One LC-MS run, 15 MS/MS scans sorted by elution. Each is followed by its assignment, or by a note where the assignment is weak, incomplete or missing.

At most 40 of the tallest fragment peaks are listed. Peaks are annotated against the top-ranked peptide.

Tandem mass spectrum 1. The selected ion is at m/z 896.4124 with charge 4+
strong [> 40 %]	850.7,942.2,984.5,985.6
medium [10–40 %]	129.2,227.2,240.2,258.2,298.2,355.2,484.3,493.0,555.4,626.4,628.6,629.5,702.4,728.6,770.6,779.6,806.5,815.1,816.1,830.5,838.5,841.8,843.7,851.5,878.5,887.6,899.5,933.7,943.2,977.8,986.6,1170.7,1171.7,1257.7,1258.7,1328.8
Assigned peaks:
- 129.2: y(1)-H2O
- 240.2: b(2)-H2O
- 258.2: b(2)
- 298.2: b(3)-NH3
- 493.0: y(9) 2+
- 555.4: b(5)-H2O or b(10)-H2O 2+
- 628.6: y(18) 3+
- 702.4: b(6)
- 728.6: b(20) 3+
- 779.6: b(14) 2+
- 815.1: b(15) 2+
- 830.5: b(7)
- 850.7: b(16) 2+
- 887.6: y(8)
- 942.2: y(18) 2+
- 977.8: y(19) 2+
- 984.5: y(9)
- 985.6: y(9) isotope
- 1170.7: y(11)
- 1171.7: y(11) isotope
- 1257.7: y(12)
- 1258.7: y(12) isotope
- 1328.8: y(13)
Sequence: KEGEEEKPAEATEEAAPEQEAASGEPPKEEEGAK at M+1, 90%
Monoisotopic mass: 3580.6177 Da
Explained intensity: 69%
Bond coverage: 12 of 33
Order not fixed by the main ion series: K1-E2, G3-E6, P8-E14, P17-E20, G24-E25, P27-K34

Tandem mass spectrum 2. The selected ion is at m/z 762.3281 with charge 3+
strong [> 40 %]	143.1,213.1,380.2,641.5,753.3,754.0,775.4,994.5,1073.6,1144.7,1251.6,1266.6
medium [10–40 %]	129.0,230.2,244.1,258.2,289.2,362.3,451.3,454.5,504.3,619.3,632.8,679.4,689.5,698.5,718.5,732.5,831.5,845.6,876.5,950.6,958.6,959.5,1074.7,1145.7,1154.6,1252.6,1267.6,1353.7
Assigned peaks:
- 129.0: y(1)-H2O
- 718.5: y(6)
- 775.4: y(7)
- 876.5: y(8)
- 950.6: y(16) 2+
- 1154.6: y(10)
- 1251.6: y(11)
- 1252.6: y(11) isotope
Sequence: DGPDTC(+57.02)VC(+57.02)KPDYTGPQC(+57.02)SVK at M+1, 90%
Monoisotopic mass: 2282.9606 Da
Explained intensity: 16%
Bond coverage: 6 of 19
Order not fixed by the main ion series: D1-D4, T5-K9, D11-Y12, P15-K20

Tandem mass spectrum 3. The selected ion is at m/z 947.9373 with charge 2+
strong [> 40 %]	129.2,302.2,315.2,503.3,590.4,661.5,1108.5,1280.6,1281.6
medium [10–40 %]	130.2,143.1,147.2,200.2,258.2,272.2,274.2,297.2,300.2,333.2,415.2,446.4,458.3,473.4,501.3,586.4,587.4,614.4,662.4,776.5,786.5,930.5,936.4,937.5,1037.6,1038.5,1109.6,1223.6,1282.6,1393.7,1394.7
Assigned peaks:
- 129.2: y(1)-H2O
- 147.2: y(1)
- 200.2: b(2)
- 258.2: y(2)-H2O
- 297.2: b(3)-H2O
- 315.2: b(3)
- 333.2: y(3)
- 446.4: y(4)
- 473.4: a(4)
- 501.3: b(4)
- 503.3: y(5)
- 586.4: a(5)
- 590.4: y(6)
- 614.4: b(5)
- 661.5: y(7)
- 662.4: y(7) isotope
- 776.5: y(8)
- 786.5: b(7)
- 930.5: a(9)
- 936.4: y(9)
- 937.5: y(9) isotope
- 1037.6: y(10)
- 1038.5: y(10) isotope
- 1108.5: y(11)
- 1109.6: y(11) isotope
- 1223.6: y(12)
- 1280.6: y(13)
- 1281.6: y(13) isotope
- 1393.7: y(14)
- 1394.7: y(14) isotope
Sequence: AKDWIGDATC(+57.02)DASGLGEK at M+1, 99%
Monoisotopic mass: 1892.8574 Da
Explained intensity: 80%
Bond coverage: 15 of 17
Order not fixed by the main ion series: A1-K2, G16-E17

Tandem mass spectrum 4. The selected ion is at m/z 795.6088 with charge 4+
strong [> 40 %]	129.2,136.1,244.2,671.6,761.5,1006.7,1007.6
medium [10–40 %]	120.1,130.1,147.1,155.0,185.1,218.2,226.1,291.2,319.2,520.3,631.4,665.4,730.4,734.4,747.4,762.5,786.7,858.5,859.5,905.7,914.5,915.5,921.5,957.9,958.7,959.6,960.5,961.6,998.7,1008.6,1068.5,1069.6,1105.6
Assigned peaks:
- 120.1: imm F
- 129.2: y(1)-H2O
- 136.1: imm Y
- 147.1: y(1)
- 671.6: y(17) 3+
- 761.5: y(6)
- 762.5: y(6) isotope
- 786.7: b(14) 2+
- 914.5: y(15) 2+ or b(7)
- 921.5: y(7)
- 957.9: y(16) 2+ or b(17) 2+
- 1006.7: y(17) 2+
- 1068.5: b(9)
- 1069.6: b(9) isotope
- 1105.6: y(9)
Sequence: YFKESC(+57.02)VPGVPSGYDNLC(+57.02)ALC(+57.02)PDKNC(+57.02)K at M+1, 90%
Monoisotopic mass: 3177.4028 Da
Explained intensity: 47%
Bond coverage: 7 of 26
Order not fixed by the main ion series: Y1-G9, P11-Y14, D15-C18, A19-L20, P22-C26

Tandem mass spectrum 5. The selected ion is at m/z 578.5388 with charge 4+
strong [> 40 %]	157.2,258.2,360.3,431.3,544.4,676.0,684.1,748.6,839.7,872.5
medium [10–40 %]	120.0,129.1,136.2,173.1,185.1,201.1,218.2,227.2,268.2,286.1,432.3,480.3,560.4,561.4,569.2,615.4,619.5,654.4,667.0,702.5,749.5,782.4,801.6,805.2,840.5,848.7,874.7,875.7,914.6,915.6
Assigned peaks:
- 157.2: y(1)-H2O
- 173.1: a(2)
- 201.1: b(2)
- 360.3: y(3)
- 431.3: y(4)
- 432.3: y(4) isotope
- 544.4: y(5)
- 615.4: y(6)
- 619.5: b(10) 2+
- 684.1: b(11) 2+
- 702.5: y(7)
- 748.6: b(12) 2+
- 805.2: b(13) 2+
- 848.7: b(14) 2+
Sequence: TVEHERDELQEELSALAGQR at M+1, 90%
Monoisotopic mass: 2309.1248 Da
Explained intensity: 42%
Bond coverage: 9 of 19
Order not fixed by the main ion series: T1-V2, E3-Q10, G18-R20

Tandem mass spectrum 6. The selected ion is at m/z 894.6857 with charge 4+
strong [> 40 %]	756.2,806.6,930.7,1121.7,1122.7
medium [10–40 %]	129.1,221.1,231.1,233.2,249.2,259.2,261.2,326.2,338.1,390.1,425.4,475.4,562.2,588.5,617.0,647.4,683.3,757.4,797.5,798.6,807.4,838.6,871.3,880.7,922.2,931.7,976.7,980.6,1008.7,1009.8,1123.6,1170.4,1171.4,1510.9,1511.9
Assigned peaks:
- 129.1: y(1)-H2O
- 231.1: a(2)
- 259.2: b(2)
- 338.1: b(3)-H2O
- 475.4: y(4)
- 588.5: y(5)
- 683.3: b(6)
- 756.2: y(13) 2+
- 797.5: b(7)
- 806.6: y(14) 2+
- 838.6: y(7)
- 930.7: y(16) 2+
- 1008.7: y(18) 2+
- 1121.7: y(10)
- 1122.7: y(10) isotope
- 1170.4: b(10)-NH3
- 1171.4: b(10)-NH3 isotope
- 1510.9: y(13)
Sequence: EEPLDVNM(+15.99)NEDGSLGVTFTPYEPGEHLISIKK at M+1, 85%; else another sequence or form, 15%
Monoisotopic mass: 3573.7185 Da
Explained intensity: 58%
Bond coverage: 11 of 31
Order not fixed by the main ion series: P3-V6, M8-L14, G15-V16, T17-F18, P20-E22, P23-E25, H26-L27, S29-K32

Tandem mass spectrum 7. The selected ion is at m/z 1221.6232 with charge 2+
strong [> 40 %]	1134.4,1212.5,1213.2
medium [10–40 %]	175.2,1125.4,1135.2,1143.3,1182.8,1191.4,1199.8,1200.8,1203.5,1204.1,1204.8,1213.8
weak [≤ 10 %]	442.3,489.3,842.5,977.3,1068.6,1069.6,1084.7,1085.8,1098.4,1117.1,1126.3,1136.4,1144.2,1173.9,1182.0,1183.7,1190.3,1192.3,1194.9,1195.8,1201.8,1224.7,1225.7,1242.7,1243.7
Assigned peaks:
- 175.2: y(1)
- 442.3: b(4)
- 489.3: y(4)
- 977.3: b(17) 2+
- 1084.7: b(10)
- 1134.4: b(20) 2+ or y(20)-H2O 2+
- 1143.3: y(20) 2+
- 1182.8: b(11)-NH3
- 1183.7: b(11)-NH3 isotope
- 1199.8: b(11)
- 1200.8: b(11) isotope
- 1212.5: parent-H2O 2+
- 1224.7: y(10)-H2O
- 1242.7: y(10)
- 1243.7: y(10) isotope
Sequence: RVGELSAELEDLRNQLEQADR at M+1, 90%
Monoisotopic mass: 2440.2306 Da
Explained intensity: 53%
Bond coverage: 6 of 20
Order not fixed by the main ion series: V2-E4, L5-E10, L12-E17, Q18-D20

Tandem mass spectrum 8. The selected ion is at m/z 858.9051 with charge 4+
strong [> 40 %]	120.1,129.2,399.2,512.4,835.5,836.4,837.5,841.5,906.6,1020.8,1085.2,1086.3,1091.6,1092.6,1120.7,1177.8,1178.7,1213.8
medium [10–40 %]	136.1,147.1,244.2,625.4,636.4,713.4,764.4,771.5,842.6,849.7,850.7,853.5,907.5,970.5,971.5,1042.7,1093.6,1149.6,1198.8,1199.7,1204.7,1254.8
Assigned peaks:
- 129.2: y(1)-H2O
- 147.1: y(1)
- 636.4: y(5)
- 713.4: b(6)
- 764.4: y(6)
- 835.5: y(7)
- 841.5: b(7)
- 906.6: y(8) or b(15) 2+
- 970.5: b(8)
- 971.5: b(8) isotope
- 1020.8: b(17) 2+
- 1085.2: b(18) 2+
- 1120.7: b(19) 2+
- 1177.8: b(21) 2+
- 1254.8: b(23)-H2O 2+
Sequence: ARNELEQELDDLNDRLDEAGGATAAQM(+15.99)DLNK at M+1, 85%; else another sequence or form, 15%
Monoisotopic mass: 3430.5907 Da
Explained intensity: 40%
Bond coverage: 11 of 30
Order not fixed by the main ion series: A1-E6, L9-D17, A22-A24, M27-N30

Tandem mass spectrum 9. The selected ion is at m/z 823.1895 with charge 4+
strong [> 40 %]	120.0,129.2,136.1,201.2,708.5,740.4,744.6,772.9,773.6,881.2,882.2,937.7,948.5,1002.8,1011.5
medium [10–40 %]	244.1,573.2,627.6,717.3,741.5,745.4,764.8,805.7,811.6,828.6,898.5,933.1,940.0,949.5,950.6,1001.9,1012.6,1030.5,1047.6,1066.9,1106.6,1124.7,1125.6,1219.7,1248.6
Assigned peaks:
- 120.0: imm F
- 136.1: imm Y
- 201.2: a(2)
- 708.5: b(13) 2+
- 740.4: y(7)
- 741.5: y(7) isotope
- 744.6: y(14) 2+
- 772.9: y(15) 2+
- 811.6: y(8)
- 881.2: y(17) 2+
- 898.5: b(9)
- 937.7: y(18) 2+
- 948.5: y(9)
- 949.5: y(9) isotope
- 1001.9: y(19) 2+
- 1011.5: b(10)
- 1012.6: b(10) isotope
- 1047.6: y(10)
- 1106.6: b(11)-H2O
- 1124.7: b(11)
Sequence: LDQAAGKDVLLYQLSEGPPFVVHAPTGPVNR at M+1, 90%
Monoisotopic mass: 3287.7303 Da
Explained intensity: 57%
Bond coverage: 12 of 30
Order not fixed by the main ion series: L1-V9, S15-E16, P18-V21, P25-R31

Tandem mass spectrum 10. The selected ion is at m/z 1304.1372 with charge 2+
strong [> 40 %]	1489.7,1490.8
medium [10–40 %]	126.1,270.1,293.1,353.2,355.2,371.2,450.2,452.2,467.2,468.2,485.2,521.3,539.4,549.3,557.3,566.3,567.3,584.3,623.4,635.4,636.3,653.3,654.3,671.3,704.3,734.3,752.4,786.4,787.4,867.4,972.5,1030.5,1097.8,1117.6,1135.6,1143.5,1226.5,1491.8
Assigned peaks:
- 467.2: b(5)-H2O
- 485.2: b(5)
- 566.3: b(6)-H2O
- 584.3: b(6)
- 623.4: y(5)
- 653.3: b(7)-H2O
- 671.3: b(7)
- 752.4: b(8)-H2O
- 786.4: y(6)
- 787.4: y(6) isotope
- 972.5: y(8)
- 1117.6: b(11)
- 1135.6: y(9)
- 1489.7: y(12)
- 1490.8: y(12) isotope
Sequence: NPDGTVSVTFVPQEYGEYYLTVK at M+1, 90%
Monoisotopic mass: 2605.2588 Da
Explained intensity: 48%
Bond coverage: 8 of 22
Order not fixed by the main ion series: N1-T5, V8-V11, P12-E14, G16-E17, Y19-K23

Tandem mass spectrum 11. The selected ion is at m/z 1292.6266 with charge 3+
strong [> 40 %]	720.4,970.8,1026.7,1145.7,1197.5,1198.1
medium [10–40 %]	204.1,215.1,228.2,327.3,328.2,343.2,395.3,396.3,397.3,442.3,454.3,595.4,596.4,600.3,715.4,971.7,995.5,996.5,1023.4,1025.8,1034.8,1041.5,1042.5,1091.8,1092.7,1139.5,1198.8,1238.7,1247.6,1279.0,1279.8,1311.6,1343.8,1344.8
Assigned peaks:
- 215.1: b(2)
- 328.2: b(3)
- 395.3: y(3)
- 442.3: b(4)
- 595.4: y(5)
- 970.8: y(17) 2+
- 995.5: y(9)
- 1023.4: b(11)-H2O
- 1025.8: y(18)-H2O 2+
- 1034.8: y(18) 2+
- 1041.5: b(11)
- 1042.5: b(11) isotope
- 1145.7: y(31) 3+
- 1197.5: y(21) 2+
- 1238.7: y(11)
- 1279.0: y(22) 2+
Sequence: VDLNPGSATADDYYPLDQPTIQFDKDATEVTVTFK at M+1, 85%; else another sequence or form, 15%
Monoisotopic mass: 3873.8473 Da
Explained intensity: 48%
Bond coverage: 12 of 34
Order not fixed by the main ion series: V1-D2, P5-D11, D12-Y13, P15-D17, P19-D24, K25-D26, A27-V30, T31-V32, T33-K35

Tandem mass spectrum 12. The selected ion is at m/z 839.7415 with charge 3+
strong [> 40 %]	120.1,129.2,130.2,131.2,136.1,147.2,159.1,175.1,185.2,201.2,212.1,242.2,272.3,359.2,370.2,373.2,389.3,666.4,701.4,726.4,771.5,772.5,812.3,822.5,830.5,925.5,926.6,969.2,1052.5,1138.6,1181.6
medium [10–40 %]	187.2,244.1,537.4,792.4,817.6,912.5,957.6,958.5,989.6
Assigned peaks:
- 120.1: imm F
- 136.1: imm Y
- 159.1: imm W
- 175.1: y(1)
- 242.2: b(2)
- 370.2: b(3)
- 666.4: y(5)
- 701.4: b(6)
- 830.5: b(7)
- 1052.5: y(8)
- 1181.6: y(9)
Sequence: LQQFIAEYNDIESWLDM(+15.99)TKR at M+1, 85%; else another sequence or form, 15%
Monoisotopic mass: 2515.2053 Da
Explained intensity: 31%
Bond coverage: 8 of 19
Order not fixed by the main ion series: L1-Q2, F4-A6, Y8-I11, S13-L15, D16-K19

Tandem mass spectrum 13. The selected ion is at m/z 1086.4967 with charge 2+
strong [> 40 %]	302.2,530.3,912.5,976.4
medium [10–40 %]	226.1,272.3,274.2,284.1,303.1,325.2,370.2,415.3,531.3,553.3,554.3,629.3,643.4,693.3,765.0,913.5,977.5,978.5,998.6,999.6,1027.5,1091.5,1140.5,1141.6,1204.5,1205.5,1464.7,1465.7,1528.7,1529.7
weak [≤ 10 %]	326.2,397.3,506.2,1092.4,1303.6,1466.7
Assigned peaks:
- 272.3: y(2)
- 274.2: a(2)
- 284.1: b(2)-H2O
- 302.2: b(2)
- 397.3: b(3)-H2O
- 415.3: b(3)
- 530.3: b(4)
- 531.3: b(4) isotope
- 643.4: b(5)
- 693.3: y(5)
- 765.0: y(13) 2+
- 976.4: y(8)
- 977.5: y(8) isotope
- 1091.5: y(9)
- 1092.4: y(9) isotope
- 1204.5: y(10)
- 1205.5: y(10) isotope
- 1303.6: y(11)
- 1528.7: y(13)
- 1529.7: y(13) isotope
Sequence: DWLDIPQVLDPADM(+15.99)C(+57.02)NPR at M+1, 99%
Monoisotopic mass: 2169.9823 Da
Explained intensity: 58%
Bond coverage: 10 of 17
Order not fixed by the main ion series: D1-W2, P6-Q7, P11-D13, M14-N16, P17-R18

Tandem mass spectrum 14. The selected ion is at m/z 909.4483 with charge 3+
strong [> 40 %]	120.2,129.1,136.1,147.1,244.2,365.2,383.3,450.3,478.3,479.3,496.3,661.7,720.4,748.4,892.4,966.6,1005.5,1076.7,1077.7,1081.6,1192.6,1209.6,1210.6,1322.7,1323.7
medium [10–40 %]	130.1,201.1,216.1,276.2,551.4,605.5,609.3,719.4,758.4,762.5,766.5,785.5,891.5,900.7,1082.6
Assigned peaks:
- 120.2: imm F
- 129.1: y(1)-H2O
- 136.1: imm Y
- 147.1: y(1)
- 244.2: y(2)
- 748.4: y(6)
- 891.5: b(7)
- 1005.5: y(8)
- 1076.7: y(9)
- 1077.7: y(9) isotope
Sequence: (+57.02)-KDDPYTNLNTAFNVAEQYLDIPK, 35%; else another sequence or form, 65%

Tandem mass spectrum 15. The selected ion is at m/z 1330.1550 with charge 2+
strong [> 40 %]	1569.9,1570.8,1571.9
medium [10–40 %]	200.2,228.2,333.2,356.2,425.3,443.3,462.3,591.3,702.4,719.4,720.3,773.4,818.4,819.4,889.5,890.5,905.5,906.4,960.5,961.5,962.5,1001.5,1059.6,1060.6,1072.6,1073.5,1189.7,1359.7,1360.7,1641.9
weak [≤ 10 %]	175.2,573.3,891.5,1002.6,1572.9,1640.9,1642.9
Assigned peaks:
- 175.2: y(1)
- 200.2: a(2)
- 228.2: b(2)
- 333.2: y(3)
- 356.2: b(3)
- 425.3: b(4)-H2O
- 443.3: b(4)
- 462.3: y(4)
- 573.3: b(5)-NH3 or y(5)-H2O
- 591.3: y(5)
- 702.4: b(6)-NH3 or y(6)-NH3
- 719.4: y(6) or b(6)
- 773.4: b(7)-NH3
- 818.4: y(7)
- 819.4: y(7) isotope
- 889.5: y(8)
- 890.5: y(8) isotope
- 905.5: b(8)
- 960.5: y(9)
- 1001.5: b(9)-NH3
- 1002.6: b(9)-NH3 isotope
- 1059.6: y(10)
- 1060.6: y(10) isotope
- 1072.6: b(10)-NH3
- 1073.5: b(10)-NH3 isotope
- 1359.7: y(13)
- 1569.9: y(15)
- 1640.9: y(16)
Sequence: NLQSFEADLAPLGNEVAAVQEEASR at M+1, 98%
Monoisotopic mass: 2657.2933 Da
Explained intensity: 62%
Bond coverage: 15 of 24
Order not fixed by the main ion series: N1-L2, F5-D8, P11-L12, G13-E15, V19-Q20, A23-S24

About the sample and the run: Organism: Exaiptasia diaphana. Sample conditions: material: host tissue fraction (symbionts removed). Enzyme used for proteolysis: trypsin. Spectra from Orbitrap Fusion Lumos, fragmentation method HCD. Fragment tolerance: 0.5 m/z.